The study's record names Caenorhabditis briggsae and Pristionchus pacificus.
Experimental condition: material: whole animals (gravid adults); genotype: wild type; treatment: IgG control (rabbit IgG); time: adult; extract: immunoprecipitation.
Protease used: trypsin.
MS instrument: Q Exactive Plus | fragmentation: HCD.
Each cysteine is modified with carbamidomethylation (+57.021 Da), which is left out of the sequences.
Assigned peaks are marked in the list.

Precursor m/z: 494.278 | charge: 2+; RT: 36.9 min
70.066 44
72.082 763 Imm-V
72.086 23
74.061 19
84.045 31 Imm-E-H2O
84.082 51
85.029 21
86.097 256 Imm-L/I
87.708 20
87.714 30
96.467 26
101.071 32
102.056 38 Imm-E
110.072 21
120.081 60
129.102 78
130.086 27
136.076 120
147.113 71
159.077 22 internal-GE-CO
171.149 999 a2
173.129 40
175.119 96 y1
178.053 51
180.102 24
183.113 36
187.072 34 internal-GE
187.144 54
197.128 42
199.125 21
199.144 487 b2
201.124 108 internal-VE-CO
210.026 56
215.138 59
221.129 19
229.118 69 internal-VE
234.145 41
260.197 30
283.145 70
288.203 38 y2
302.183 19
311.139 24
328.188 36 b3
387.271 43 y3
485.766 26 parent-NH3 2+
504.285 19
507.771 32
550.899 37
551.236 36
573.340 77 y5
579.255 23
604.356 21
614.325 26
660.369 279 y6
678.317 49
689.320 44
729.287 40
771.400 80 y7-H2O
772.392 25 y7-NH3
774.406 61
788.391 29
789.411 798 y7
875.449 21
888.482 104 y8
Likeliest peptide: VVESGEVIR (99%)
Modified residues: none; Elemental formula: C42H74N12O15; Calculated mass: 986.5397 Da; Intensity explained: 73%; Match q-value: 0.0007; Species: Pristionchus pacificus